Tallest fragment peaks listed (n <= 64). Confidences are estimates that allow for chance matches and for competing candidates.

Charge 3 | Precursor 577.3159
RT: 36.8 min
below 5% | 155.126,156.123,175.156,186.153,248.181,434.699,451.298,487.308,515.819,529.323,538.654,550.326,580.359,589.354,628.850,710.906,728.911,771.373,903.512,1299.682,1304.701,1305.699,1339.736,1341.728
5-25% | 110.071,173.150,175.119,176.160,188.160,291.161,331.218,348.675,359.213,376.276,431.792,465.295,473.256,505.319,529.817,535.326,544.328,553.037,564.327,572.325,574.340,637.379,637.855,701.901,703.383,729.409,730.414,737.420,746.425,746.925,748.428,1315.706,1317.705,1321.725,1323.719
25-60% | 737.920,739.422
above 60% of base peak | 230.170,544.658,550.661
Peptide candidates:
1. [+229.1629]-ENVK[+229.1629]ES[+79.9663]EK[+229.1629]: 99%
Theoretical neutral mass: 1728.9268 Da
Precursor mass error: -0.5 ppm
Share of listed intensity explained: 42%
Organism: Plasmodium falciparum
Annotated peaks:
376.276  y1
505.319  y2
359.213  b1
473.256  b2
572.325  b3
465.295  b4^2+
529.817  b5^2+
487.308  y2-H2O
574.340  y3-H3PO4
703.383  y4-H3PO4
580.359  y6-H3PO4^2+
637.379  y7-H3PO4^2+
564.327  b6-H3PO4^2+
628.850  b7-H3PO4^2+
331.218  a1
544.328  a3
544.658  precursor-H3PO4^3+
230.170  intact tag

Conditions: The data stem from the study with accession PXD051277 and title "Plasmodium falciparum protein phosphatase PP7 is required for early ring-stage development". The sample originates from Plasmodium falciparum 3D7. Sample conditions: strain: 3D7 DiCre PP7-HA:loxP; material: schizonts (saponin-lysed parasite pellet); medium: RPMI 1640 with Albumax II in human erythrocytes; extract: SMOAC phosphopeptide enrichment, basic reversed-phase fractionation; tmt channels: vehicle (DMSO) vs rapamycin-induced PP7 disruption, 5 each; fraction: fraction 4. The digesting enzyme was trypsin. The instrument in this experiment was Orbitrap Eclipse; ions were fragmented by HCD.